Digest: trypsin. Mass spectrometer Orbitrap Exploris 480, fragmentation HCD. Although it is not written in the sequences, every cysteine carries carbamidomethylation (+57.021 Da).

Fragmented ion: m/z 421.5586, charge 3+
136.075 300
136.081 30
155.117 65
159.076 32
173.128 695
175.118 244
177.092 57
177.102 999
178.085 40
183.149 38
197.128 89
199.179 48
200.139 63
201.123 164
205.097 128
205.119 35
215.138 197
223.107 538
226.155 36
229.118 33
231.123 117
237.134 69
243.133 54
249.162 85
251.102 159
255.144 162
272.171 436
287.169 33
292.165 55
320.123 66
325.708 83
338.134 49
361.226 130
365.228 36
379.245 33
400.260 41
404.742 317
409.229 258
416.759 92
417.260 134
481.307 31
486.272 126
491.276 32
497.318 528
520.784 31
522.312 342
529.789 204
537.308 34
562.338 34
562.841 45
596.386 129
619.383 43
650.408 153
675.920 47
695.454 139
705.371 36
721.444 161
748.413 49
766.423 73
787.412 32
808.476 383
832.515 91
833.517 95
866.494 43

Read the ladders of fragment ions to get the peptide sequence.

With m/z 421.5586 and charge 3+, the precursor has a neutral mass of 1261.654 Da.

y ladder from the C-terminus, baseline water + proton = 19.018:
y1 175.118: +156.100 = R
y2 272.171: +97.053 = P
y3 409.229: +137.058 = H
y4 522.312: +113.083 = L/I
y5 650.408: +128.096 = K
y6 721.444: +71.036 = A
y7 808.476: +87.032 = S
Whole peptide (MH+) minus the last y ion: 454.19 = unidentified residues

Together the steps give [454.19 Da]SAKLHPR, with each open stretch written as its mass. L = Leu or Ile.

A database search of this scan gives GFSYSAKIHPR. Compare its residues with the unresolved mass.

GFSY weighs 454.185, for the gap of 454.19.
The peptide's calculated mass is 1261.657 Da.

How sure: high, 99%
Marked peaks: y1 (175.12), y2 (272.17), y3 (409.23), y3^2 (205.12), y4 (522.31), y5 (650.41), y5^2 (325.71), y6 (721.44), y6^2 (361.23), y7 (808.48), y7^2 (404.74), y8^2 (486.27), y9^2 (529.79), b2 (205.10), y2-NH3 (255.14), y9-H2O^2 (520.78), a2 (177.10), internal-SA (159.08), internal-AK (200.14), internal-SY-CO (223.11), internal-SY (251.10), internal-SAK (287.17), internal-SYS-H2O (320.12), internal-SYS (338.13), internal-KIH (379.25), immonium Y (136.08)